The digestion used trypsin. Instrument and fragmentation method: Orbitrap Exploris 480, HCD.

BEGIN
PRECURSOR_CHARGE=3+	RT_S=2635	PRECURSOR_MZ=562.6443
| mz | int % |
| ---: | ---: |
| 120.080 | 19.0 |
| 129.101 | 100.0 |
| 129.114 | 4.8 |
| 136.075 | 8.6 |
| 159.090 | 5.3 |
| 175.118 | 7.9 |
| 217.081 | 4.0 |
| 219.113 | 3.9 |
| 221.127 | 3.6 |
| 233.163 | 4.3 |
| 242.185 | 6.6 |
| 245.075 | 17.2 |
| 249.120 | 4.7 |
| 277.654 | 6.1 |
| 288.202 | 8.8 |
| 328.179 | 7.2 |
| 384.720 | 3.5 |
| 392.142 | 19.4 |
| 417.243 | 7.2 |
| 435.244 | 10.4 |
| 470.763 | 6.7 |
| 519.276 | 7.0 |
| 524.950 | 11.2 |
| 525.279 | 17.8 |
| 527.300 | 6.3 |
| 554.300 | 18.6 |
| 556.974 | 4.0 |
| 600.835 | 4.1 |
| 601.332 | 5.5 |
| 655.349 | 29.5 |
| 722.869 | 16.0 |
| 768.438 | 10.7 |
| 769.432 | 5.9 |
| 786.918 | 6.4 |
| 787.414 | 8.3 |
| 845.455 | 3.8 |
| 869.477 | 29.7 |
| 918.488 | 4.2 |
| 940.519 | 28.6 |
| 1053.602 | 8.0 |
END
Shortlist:
1) LKDEFLATLTHELR | confident
Modified residues: none | Residues the ladder does not order: D3-E4
Labelled peaks: 120.080 = imm(F), 129.114 = imm(R), 175.118 = y1, 217.081 = internal DE-28, 242.185 = b2, 245.075 = internal DE, 277.654 = y4^2, 288.202 = y2, 328.179 = y5^2, 384.720 = y6^2, 392.142 = internal DEF, 417.243 = y3, 435.244 = y7^2, 470.763 = y8^2, 524.950 = y13^3, 525.279 = y13^3 iso1, 527.300 = y9^2, 554.300 = y4, 600.835 = y10^2, 601.332 = y10^2 iso1, 655.349 = y5, 722.869 = y12^2, 768.438 = y6, 786.918 = y13^2, 787.414 = y13^2 iso1, 869.477 = y7, 918.488 = b8, 940.519 = y8, 1053.602 = y9